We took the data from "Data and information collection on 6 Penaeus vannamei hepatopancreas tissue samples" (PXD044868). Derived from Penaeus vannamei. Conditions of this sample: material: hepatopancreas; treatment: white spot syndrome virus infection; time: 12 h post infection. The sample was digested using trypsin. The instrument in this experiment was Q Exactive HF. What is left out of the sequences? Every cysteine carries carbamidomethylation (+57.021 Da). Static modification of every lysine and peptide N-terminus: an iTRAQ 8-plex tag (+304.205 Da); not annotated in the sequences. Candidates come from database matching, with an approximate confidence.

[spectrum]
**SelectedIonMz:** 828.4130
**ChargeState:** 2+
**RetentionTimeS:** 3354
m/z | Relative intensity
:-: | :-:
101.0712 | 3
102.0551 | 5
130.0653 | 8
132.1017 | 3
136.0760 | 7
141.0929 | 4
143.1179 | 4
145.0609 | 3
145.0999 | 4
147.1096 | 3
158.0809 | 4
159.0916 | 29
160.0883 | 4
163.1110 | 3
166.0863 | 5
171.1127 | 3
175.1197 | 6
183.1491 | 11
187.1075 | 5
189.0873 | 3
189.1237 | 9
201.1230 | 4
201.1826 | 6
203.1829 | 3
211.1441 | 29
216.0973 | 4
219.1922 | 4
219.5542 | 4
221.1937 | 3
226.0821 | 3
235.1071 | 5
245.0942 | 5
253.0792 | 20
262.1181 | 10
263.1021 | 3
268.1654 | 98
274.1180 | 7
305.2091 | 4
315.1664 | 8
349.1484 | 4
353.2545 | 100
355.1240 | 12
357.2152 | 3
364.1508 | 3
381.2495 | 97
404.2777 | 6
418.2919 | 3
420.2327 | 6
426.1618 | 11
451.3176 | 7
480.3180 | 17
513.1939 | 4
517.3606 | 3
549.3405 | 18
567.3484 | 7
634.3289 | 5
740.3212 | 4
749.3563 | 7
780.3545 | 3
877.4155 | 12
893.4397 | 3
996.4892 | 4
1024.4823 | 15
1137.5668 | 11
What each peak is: 132.1017 is y(1); 189.1237 is y(2); 420.2327 is b(1); 634.3289 is b(3); 749.3563 is b(4); 877.4155 is b(5); 1024.4823 is b(6); 1137.5668 is b(7); 171.1127 is y(2)-H2O; 315.1664 is y(4)-H2O; 996.4892 is a(6); 101.0712 is imm Q; 159.0916 is imm W; 305.2091 is cleaved tag
Likeliest peptide: DVDDQFLWGSGL (0.90)
PTMs: only the fixed ones
Molecular formula: C68[13C]7H110N17[15N]O24
Mass error: -1.9 ppm
Intensity explained: 17%
Bond coverage: 8 of 11
Protein: Alpha glucosidase (glu, Q9NFY8)
Location: 716-727
Species: Penaeus vannamei
Specificity: one end was not made by the enzyme
Stretches of unproven order: V2-D3, W8-S10